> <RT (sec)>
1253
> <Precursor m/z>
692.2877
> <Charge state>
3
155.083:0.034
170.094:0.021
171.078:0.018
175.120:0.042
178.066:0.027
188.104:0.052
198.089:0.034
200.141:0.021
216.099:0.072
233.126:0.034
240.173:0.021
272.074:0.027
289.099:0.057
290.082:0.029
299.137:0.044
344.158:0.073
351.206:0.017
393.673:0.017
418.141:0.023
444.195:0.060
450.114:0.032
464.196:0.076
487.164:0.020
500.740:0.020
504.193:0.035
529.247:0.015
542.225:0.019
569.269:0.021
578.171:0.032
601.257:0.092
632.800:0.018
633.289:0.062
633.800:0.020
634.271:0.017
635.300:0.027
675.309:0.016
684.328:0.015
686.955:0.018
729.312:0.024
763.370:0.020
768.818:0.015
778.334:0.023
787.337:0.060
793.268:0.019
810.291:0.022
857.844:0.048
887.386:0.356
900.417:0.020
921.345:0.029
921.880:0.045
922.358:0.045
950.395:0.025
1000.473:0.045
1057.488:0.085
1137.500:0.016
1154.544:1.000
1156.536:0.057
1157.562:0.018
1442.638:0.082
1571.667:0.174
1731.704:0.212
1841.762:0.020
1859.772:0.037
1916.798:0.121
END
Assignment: (cam)-TGQC(cam)EC(cam)QPGITGQHC(cam)ER
Conf.: very likely, 85%
Next best: none of these, long shot, 15%
PTMs: carbamidomethylation on the N-terminus, carbamidomethylation on C4, carbamidomethylation on C6 and carbamidomethylation on C15
Formula: C79H127N29O31S3
Theoretical neutral mass: 2073.8415 Da
Mass error: -0.1 ppm
Matched intensity: 83%
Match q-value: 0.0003
Species: Homo sapiens
Order not fixed by the main ion series: C15-E16
Fragment annotation: 155.083: internal-PG; 175.120: y1; 188.104: a2; 198.089: b2-H2O; 216.099: b2; 272.074: internal-C(cam)E-H2O; 289.099: internal-QC(cam); 290.082: internal-C(cam)E; 344.158: b3; 393.673: y6(2+); 418.141: internal-QC(cam)E; 444.195: y7(2+); 450.114: internal-C(cam)EC(cam); 464.196: y3; 487.164: b4-NH3; 500.740: y8(2+); 504.193: b4; 529.247: y9(2+); 569.269: y10-NH3(2+); 578.171: internal-QC(cam)EC(cam); 601.257: y4; 632.800: y11-H2O(2+); 633.289: y11-NH3(2+); 729.312: y5; 793.268: b6; 857.844: y14-NH3(2+); 887.386: y7; 921.880: y15-NH3(2+); 950.395: y16-NH3(2+); 1000.473: y8; 1057.488: y9; 1154.544: y10; 1442.638: y12; 1571.667: y13; 1731.704: y14; 1841.762: y15-H2O; 1859.772: y15; 1916.798: y16

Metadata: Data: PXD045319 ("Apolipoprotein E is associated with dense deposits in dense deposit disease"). The origin of the sample is Homo sapiens. Sample conditions: material: laser-microdissected glomeruli (FFPE kidney biopsy); clinical group: C3 glomerulonephritis. Protease for the digest: trypsin.